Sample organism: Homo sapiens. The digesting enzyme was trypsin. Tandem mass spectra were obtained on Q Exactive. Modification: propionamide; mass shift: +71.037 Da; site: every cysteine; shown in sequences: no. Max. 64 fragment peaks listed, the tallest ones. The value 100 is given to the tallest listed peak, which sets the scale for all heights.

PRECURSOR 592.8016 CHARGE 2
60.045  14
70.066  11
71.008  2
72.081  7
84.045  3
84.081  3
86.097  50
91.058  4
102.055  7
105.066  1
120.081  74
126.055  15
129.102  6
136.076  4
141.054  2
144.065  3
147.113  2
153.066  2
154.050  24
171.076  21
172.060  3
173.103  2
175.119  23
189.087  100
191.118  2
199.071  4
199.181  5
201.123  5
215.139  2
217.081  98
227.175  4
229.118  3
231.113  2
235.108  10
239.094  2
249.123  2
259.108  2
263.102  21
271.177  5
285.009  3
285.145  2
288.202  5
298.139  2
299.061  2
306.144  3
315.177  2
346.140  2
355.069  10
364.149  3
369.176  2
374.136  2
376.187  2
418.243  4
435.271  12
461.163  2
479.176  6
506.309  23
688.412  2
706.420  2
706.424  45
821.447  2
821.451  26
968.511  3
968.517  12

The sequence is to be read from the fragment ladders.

The precursor at m/z 592.8016 with charge 2+ has a neutral mass of 1183.589 Da.

y series | from C-terminus | start H2O + H+ (19.018):
y1 175.119: +156.101 = R
y2 288.202: +113.083 = L/I
y3 435.271: +147.069 = F
y4 506.309: +71.038 = A
y6 706.424: +200.115 = a gap that fits L/I + S, or T + V (order open)
y7 821.451: +115.027 = D
y8 968.517: +147.066 = F
Last y -> MH+ (whole peptide): 216.08 = a gap that fits D + T, or E + S (order open)

The b series is read from the N-terminus and starts from a proton (1.007):
b2 217.081: +216.074 = a gap that fits D + T, or E + S (order open)
b3 364.149: +147.068 = F
b4 479.176: +115.027 = D

The steps fix <gap 216.074>FD<gap 200.115>AFLR, where a mass stands for residues that they leave open. Each L may be isoleucine.

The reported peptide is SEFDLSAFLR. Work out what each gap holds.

- SE: calculated 216.075, observed 216.074
- LS: calculated 200.116, observed 200.115
Whole peptide: calculated 1183.587 Da, measured 1183.589.

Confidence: almost certain, 99%
Assigned peaks: 60.045 = a1 | 84.045 = immonium E-H2O | 86.097 = immonium L/I | 102.055 = immonium E | 120.081 = immonium F | 175.119 = y1 | 189.087 = a2 | 199.071 = b2-H2O | 201.123 = LS internal | 217.081 = b2 | 229.118 = DL internal | 235.108 = FD-CO internal | 263.102 = FD internal | 271.177 = y2-NH3 | 288.202 = y2 | 306.144 = SAF internal | 346.140 = b3-H2O | 364.149 = b3 | 376.187 = FDL internal | 418.243 = y3-NH3 | 435.271 = y3 | 461.163 = b4-H2O | 479.176 = b4 | 506.309 = y4 | 688.412 = y6-H2O | 706.424 = y6 | 821.451 = y7 | 968.517 = y8